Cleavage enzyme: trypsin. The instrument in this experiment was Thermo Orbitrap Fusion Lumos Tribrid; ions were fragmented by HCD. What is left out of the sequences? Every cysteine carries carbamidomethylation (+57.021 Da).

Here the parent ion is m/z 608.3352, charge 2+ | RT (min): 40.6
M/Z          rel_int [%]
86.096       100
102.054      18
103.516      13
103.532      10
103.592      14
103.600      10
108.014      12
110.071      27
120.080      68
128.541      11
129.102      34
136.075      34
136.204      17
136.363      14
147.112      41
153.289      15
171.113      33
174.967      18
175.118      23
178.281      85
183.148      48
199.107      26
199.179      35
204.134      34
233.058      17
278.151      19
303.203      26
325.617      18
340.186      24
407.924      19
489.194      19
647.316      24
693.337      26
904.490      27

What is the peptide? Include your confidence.
1) TPIEIDMIVGK (0.99)

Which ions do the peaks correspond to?
  86.096 imm(L/I)
  102.054 imm(E)
  129.102 y1-H2O
  147.112 y1
  171.113 a2
  199.107 b2
  204.134 y2
  303.203 y3
  340.186 int(PIE)
  904.490 y8